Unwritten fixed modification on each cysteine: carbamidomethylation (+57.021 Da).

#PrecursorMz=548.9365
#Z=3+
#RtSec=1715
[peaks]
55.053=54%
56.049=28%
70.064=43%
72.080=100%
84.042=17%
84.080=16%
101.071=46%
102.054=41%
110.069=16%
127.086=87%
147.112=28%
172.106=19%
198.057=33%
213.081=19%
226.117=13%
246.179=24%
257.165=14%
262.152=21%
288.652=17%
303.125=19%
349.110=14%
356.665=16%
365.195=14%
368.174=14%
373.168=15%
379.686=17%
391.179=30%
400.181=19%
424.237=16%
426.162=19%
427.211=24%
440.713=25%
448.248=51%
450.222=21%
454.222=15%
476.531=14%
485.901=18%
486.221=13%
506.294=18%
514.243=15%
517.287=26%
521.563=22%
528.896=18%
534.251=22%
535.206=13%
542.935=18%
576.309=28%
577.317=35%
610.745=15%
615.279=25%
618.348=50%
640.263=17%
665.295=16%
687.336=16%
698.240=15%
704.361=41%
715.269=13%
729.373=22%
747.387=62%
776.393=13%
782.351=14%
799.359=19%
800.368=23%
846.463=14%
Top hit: AEREEPSVETEAAVK
Match confidence: 90%
Also possible: none
Modifications: none | Monoisotopic mass: 1643.8002 Da | Error: -7.6 ppm | Bond coverage: 7 of 14 | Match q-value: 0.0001 | Protein: Helix-hairpin-helix domain-containing protein (HFX_0671, I3R2D4) | Residues: 41-55 | Observed mass: 1643.788 Da | Residues the ladder does not order: A1-E5, T10-A13
Matched peaks:
P immonium 70.06
V immonium 72.08
K-NH3 immonium 84.08
E immonium 102.05
y1 147.11
y2 246.18
b6^2 356.67
y7-H2O^2 365.20
b7-H2O^2 391.18
b7^2 400.18
b8-H2O^2 440.71
b9^2 514.24
parent-H2O^3 542.94
b5 615.28
y6 618.35
y7-H2O 729.37
y7 747.39
b7 799.36
y8 846.46

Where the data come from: Derived from Haloferax mediterranei ATCC 33500. Recorded for this sample: strain: R-4 (ATCC 33500); material: membrane fraction (detergent micelles); genotype: wild type; treatment: anaerobic with 50 mM nitrate (denitrifying); time: 6 days anaerobic incubation; medium: 20% salt water with 0.5% yeast extract; extract: Triton X-100 solubilised membrane proteins; method: reversed-phase peptide LC, positive ESI QTOF, Auto MS/MS. For digestion, trypsin was used. The experiment used CID for fragmentation.